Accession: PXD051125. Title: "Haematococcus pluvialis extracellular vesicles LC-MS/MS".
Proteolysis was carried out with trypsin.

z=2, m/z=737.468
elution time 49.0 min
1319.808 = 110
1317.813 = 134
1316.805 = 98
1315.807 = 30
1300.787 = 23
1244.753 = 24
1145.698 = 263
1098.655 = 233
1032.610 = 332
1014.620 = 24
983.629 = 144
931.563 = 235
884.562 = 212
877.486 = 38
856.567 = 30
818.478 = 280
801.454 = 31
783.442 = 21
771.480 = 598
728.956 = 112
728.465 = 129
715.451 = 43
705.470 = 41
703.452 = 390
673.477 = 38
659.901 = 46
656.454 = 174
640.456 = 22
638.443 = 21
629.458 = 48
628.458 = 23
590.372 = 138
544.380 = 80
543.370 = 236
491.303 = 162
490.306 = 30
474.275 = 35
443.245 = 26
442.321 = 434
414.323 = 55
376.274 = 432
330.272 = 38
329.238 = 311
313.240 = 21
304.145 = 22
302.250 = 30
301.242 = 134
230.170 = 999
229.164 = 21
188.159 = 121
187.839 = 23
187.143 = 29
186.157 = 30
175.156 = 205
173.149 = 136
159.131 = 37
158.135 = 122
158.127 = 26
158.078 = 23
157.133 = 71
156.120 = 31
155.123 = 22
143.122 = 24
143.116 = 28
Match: [+229.1629]-VITLDLVDK[+229.1629]
Estimated confidence: very strong, 99%
Alternatives: none
Chemical formula: C62[13C]8H122N12[15N]2O19; Matched intensity: 76%; Bonds covered: 8 of 8; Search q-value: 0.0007; Order not fixed by the main ion series: none
What each peak is:
ion	m/z
y1	376.274
y2	491.303
y3	590.372
y4	703.452
y5	818.478
y6	931.563
y7	1032.610
y8	1145.698
b1	329.238
b2	442.321
b3	543.370
b4	656.454
b5	771.480
b6	884.562
b7	983.629
b8	1098.655
y2-NH3	474.275
y5-NH3	801.454
b4-H2O	638.443
a1	301.242
a2	414.323
a4	628.458
a6	856.567
p-H2O++	728.465
p-NH3++	728.956
cleaved tag	230.170